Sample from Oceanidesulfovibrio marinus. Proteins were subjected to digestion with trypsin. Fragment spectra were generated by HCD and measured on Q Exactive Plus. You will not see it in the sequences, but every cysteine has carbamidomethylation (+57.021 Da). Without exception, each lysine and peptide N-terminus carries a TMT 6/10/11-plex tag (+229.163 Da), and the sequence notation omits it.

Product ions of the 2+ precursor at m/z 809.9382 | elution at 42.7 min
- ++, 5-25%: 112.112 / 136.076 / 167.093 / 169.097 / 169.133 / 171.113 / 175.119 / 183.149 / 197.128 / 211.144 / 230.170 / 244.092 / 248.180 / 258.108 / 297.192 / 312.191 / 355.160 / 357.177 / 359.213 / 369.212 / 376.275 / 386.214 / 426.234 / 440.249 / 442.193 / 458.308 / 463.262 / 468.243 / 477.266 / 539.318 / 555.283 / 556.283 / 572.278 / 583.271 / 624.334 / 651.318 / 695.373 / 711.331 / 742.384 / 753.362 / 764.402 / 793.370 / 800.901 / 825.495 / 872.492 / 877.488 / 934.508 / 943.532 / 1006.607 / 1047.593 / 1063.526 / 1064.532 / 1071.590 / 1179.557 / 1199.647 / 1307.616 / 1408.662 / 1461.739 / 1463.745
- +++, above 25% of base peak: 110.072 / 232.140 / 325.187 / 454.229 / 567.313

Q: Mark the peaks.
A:
- 175.119: y1 +R
- 232.140: y2 +G
- 572.278: y6
- 742.384: y8 +GL
- 359.213: b1 +E
- 651.318: b3 +YE
- 764.402: b4 +L
- 877.488: b5 +L
- 934.508: b6 +G
- 1047.593: b7 +L
- 136.076: Y immonium
- 230.170: tag ion

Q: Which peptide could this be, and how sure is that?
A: EYELLGLPAGDGR
Est. probability: 0.99

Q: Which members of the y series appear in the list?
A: y1, y2, y6 and y8.

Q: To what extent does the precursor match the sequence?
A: The calculated m/z is 809.9355, so the error is +3.3 ppm.

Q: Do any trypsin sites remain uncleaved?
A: No missed cleavages.